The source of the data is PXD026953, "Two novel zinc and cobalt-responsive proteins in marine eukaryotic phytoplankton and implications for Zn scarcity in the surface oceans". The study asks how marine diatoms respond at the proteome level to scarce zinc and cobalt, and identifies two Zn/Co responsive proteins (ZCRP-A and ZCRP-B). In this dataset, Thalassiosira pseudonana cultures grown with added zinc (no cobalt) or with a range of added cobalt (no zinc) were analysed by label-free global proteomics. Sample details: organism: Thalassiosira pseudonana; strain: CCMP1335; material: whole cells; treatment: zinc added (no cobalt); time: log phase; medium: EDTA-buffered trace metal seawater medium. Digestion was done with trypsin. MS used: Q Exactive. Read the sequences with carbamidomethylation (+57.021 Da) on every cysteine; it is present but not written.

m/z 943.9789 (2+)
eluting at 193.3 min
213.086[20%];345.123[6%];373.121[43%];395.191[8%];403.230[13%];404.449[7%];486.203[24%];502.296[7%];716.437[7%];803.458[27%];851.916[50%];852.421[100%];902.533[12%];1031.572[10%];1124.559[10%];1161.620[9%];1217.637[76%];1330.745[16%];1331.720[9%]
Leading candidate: LAPDCIGEEVSTLVNAAK
Probability: 99%
Could also be: none
Mods: only the fixed ones; Formula: C80H135N21O29S; Mass error: -1.2 ppm; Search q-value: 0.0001; Protein: Phosphoglycerate kinase (THAPS_270304, B5YN92); Observed mass: 1885.943 Da
Fragment annotation:
y_16++ iso1 852.421
y_12+ 1217.637
y_16++ 851.916
int(PDC) 373.121
y_8+ 803.458
int(PDCI) 486.203
int(PD) 213.086
y_13+ 1330.745
y_4+ 403.230
y_9+ 902.533
y_10+ 1031.572
y_7+ 716.437
y_5+ 502.296